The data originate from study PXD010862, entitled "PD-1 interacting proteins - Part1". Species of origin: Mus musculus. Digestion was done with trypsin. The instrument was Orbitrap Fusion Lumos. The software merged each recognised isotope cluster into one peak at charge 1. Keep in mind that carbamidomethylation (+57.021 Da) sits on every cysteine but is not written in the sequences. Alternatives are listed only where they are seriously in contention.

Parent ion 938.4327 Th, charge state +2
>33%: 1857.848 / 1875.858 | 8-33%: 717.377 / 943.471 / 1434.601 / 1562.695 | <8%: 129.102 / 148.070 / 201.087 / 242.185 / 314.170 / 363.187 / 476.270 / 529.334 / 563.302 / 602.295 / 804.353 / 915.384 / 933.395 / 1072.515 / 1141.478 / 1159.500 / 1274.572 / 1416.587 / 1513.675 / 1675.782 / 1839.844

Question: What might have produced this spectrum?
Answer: EALKCDSEPEPGSLSEK
Est. probability: 0.99
Other contenders: -

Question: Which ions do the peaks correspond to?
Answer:
1875.858  prec
943.471  y9
717.377  y7
1434.601  y13
1562.695  y14
1159.500  b10
1274.572  y12
129.102  y1-H2O
1675.782  y15
933.395  b8
915.384  b8-H2O
363.187  y3
201.087  b2
242.185  LK internal
1141.478  b10-H2O
602.295  b5
314.170  b3
1416.587  y13-H2O
563.302  y5
1513.675  b14
804.353  b7
1072.515  y10
476.270  y4

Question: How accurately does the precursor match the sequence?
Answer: That is an error of -3.2 ppm, since the calculated m/z is 938.4357.

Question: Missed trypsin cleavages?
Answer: Number missed: 1, directly after K4.